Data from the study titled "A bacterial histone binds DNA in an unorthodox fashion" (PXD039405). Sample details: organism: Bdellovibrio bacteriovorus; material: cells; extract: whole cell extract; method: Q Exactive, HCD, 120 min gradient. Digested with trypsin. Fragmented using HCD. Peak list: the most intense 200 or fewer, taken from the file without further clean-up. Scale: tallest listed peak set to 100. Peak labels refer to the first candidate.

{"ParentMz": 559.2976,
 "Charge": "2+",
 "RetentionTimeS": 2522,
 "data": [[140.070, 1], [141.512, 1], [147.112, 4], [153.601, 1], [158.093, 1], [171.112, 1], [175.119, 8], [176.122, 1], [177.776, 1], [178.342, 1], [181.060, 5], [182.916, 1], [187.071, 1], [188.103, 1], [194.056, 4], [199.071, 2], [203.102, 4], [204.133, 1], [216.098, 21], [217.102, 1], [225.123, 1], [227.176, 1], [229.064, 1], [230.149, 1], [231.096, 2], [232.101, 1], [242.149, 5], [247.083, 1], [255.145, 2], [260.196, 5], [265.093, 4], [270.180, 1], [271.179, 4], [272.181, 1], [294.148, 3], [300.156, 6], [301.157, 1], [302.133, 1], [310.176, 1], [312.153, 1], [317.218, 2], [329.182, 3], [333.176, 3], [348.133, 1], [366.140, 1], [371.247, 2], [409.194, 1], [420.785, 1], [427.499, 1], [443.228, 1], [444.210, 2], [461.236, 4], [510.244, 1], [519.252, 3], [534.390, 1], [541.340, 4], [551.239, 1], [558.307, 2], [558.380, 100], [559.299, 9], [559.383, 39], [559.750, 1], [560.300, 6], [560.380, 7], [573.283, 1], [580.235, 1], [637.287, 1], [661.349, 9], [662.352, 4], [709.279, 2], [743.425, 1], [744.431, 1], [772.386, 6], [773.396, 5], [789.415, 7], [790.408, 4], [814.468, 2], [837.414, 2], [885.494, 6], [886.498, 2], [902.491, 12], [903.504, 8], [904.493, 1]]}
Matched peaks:
147.112 → y1
333.176 → y3
461.236 → y4
661.349 → y6
789.415 → y7
902.491 → y8
216.098 → b2
329.182 → b3
443.228 → y4-H2O
444.210 → y4-NH3
772.386 → y7-NH3
199.071 → b2-NH3
312.153 → b3-NH3
188.103 → a2
559.299 → p^2
187.071 → internal-GE
242.149 → internal-QL
217.102 → b2 iso1
662.352 → y6 iso1
773.396 → y7-NH3 iso1
Possible sequences:
1) SQLQTVQGEK 0.99
Modifications: none
Calculated mass: 1116.5775 Da
Intensity explained: 27%
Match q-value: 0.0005
Taxon: Bdellovibrio bacteriovorus
Order not shown by the fragments: S1-Q2, T5-V6, G8-E9